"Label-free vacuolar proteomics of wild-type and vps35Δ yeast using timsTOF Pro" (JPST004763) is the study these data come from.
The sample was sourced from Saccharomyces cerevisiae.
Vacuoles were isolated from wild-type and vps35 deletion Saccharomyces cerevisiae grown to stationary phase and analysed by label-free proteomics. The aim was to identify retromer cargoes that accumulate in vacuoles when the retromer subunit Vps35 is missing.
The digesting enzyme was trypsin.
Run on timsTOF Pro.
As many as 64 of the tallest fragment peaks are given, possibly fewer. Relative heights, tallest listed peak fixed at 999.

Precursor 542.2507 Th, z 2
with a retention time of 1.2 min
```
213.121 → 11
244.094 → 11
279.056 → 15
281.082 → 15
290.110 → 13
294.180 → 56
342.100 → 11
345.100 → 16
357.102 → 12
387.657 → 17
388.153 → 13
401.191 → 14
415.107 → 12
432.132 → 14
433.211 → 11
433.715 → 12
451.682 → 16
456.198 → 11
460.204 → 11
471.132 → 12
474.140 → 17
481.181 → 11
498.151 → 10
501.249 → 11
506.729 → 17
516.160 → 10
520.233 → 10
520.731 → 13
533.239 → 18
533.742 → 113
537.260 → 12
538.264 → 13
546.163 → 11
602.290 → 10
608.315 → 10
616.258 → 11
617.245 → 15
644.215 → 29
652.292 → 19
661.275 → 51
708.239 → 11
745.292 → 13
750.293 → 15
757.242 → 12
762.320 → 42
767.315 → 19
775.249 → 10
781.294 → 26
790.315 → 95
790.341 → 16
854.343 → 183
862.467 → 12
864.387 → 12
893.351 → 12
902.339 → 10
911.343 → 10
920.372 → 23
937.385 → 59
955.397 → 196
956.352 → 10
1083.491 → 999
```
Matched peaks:
294.180,y2 +FK
537.260,y4 +NE
652.292,y5 +D
767.315,y6 +D
854.343,y7 +S
955.397,y8 +T
661.275,b6
790.315,b7 +E
937.385,b8 +F
520.233,y4-NH3
750.293,y6-NH3
213.121,b2-NH3
920.372,b8-NH3
762.320,a7
533.239,precursor-H2O^2
533.742,precursor-NH3^2
1083.491,precursor
345.100,int(DDN)
432.132,int(SDDN)
Rank 1: KTSDDNEFK - 0.99
Formula: C45H70N12O19
Calculated monoisotopic mass: 1082.4880 Da
Protein: Mitochondrial distribution and morphology protein 38 (MDM38, Q08179)
Stretches of unproven order: none